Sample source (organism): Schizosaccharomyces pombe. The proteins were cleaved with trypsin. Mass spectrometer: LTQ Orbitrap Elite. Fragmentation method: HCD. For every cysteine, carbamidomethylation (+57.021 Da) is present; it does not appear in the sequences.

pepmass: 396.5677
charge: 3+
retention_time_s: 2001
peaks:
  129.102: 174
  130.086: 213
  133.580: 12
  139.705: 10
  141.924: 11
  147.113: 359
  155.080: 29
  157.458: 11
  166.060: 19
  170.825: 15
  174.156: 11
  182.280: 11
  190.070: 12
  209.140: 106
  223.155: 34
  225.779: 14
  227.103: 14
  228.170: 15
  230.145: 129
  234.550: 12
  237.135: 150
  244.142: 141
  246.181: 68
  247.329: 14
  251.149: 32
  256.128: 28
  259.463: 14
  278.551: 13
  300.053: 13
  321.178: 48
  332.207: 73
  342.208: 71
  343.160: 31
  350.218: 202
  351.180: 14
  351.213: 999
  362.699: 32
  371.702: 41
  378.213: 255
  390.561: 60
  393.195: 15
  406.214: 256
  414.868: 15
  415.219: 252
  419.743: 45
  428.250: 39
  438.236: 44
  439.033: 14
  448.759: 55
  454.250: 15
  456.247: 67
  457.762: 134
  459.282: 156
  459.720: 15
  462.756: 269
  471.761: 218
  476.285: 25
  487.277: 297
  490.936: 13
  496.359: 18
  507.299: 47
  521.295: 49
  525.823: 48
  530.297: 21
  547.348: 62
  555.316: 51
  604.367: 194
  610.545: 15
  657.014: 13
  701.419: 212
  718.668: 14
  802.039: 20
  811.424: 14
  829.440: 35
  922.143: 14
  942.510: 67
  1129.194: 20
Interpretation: HVIHPGTSLVK
Confidence: uncertain, 50%
Close rivals: HVIHPGTSIVK (uncertain, 50%)
These differ only by I and L, which have the same mass.
Observed mass: 1186.681 Da
Peak annotations, taking the likeliest candidate: 147.113 = y1, 246.181 = y2, 547.348 = y5, 604.367 = y6, 701.419 = y7, 351.213 = y7++, 419.743 = y8++, 476.285 = y9++, 525.823 = y10++, 237.135 = b2, 350.218 = b3, 487.277 = b4, 244.142 = b4++, 321.178 = b6++, 371.702 = b7++, 415.219 = b8++, 942.510 = b9, 471.761 = b9++, 521.295 = b10++, 129.102 = y1-H2O, 130.086 = y1-NH3, 228.170 = y2-H2O, 342.208 = y7-H2O++, 332.207 = b3-H2O, 362.699 = b7-H2O++, 811.424 = b8-H2O, 406.214 = b8-H2O++, 462.756 = b9-H2O++, 209.140 = a2, 459.282 = a4, 390.561 = precursor-H2O+++, 155.080 = int(PG), 223.155 = int(IH-CO), 251.149 = int(IH), 256.128 = int(PGT), 343.160 = int(PGTS), 456.247 = int(PGTSL), 555.316 = int(PGTSLV)